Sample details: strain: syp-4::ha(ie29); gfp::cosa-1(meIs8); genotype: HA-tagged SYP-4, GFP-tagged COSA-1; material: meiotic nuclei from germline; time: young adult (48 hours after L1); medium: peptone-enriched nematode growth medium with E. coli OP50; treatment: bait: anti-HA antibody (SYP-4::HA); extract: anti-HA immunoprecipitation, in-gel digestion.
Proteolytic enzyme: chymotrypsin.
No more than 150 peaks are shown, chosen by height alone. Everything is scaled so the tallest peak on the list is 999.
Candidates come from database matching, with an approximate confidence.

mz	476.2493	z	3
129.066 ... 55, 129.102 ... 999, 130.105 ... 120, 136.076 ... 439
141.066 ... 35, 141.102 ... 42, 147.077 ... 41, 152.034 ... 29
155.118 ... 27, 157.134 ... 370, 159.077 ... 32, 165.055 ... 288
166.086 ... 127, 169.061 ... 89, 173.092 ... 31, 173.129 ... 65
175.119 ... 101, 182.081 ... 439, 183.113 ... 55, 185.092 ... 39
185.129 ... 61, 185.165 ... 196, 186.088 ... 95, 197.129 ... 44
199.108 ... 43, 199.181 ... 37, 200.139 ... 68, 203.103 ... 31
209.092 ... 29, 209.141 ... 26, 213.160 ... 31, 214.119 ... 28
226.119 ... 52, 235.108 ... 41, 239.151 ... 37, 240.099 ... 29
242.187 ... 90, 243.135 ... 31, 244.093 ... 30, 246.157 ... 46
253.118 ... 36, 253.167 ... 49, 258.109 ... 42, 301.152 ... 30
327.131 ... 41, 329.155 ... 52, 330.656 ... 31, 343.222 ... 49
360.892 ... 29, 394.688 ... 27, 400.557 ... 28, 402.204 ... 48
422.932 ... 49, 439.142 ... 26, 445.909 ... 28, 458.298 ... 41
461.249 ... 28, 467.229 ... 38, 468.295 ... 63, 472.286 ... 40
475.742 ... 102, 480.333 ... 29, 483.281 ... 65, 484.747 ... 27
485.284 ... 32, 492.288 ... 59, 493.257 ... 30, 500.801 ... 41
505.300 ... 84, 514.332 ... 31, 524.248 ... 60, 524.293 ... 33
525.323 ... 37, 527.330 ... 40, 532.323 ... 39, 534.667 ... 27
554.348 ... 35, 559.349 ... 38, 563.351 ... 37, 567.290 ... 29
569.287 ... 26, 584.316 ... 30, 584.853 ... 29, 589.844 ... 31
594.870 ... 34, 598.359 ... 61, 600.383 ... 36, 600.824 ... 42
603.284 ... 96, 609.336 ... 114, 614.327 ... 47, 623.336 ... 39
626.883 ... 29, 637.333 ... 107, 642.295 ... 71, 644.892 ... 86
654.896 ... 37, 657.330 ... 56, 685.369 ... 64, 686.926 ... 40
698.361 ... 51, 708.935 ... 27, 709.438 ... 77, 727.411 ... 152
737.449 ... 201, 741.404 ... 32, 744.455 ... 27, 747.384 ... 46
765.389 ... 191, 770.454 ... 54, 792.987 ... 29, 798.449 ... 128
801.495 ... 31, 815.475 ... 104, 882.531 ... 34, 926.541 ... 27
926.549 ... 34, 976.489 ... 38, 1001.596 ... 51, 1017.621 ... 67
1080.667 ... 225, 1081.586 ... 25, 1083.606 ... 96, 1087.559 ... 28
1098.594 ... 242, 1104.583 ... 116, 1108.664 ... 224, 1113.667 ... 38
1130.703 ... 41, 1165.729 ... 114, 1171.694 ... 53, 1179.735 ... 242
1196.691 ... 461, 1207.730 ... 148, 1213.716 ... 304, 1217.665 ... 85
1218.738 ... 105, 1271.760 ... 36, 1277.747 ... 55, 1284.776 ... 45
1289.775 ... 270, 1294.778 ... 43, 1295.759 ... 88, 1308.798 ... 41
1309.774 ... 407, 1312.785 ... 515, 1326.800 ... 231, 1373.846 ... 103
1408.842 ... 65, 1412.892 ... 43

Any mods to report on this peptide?
None to report.

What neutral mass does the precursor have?
1425.726 Da, found by subtracting 1.00728 from the m/z and multiplying the difference by 3.

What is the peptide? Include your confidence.
LKREAEAKGDFY
Confidence: 0.99
Next best: none

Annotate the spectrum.
182.08 = y1, 329.16 = y2, 657.33 = y11^2, 242.19 = b2, 527.33 = b4, 727.41 = b6, 798.45 = b7, 926.54 = b8, 492.29 = b9^2, 1098.59 = b10, 623.34 = b11^2, 483.28 = b9-H2O^2, 614.33 = b11-H2O^2, 770.45 = a7, 136.08 = immonium Y

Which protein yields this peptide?
Large ribosomal subunit protein uL30 (rpl-7, O01802), residues 67 to 78.

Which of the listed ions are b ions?
b2, b4, b6, b7, b8, b9, b10 and b11.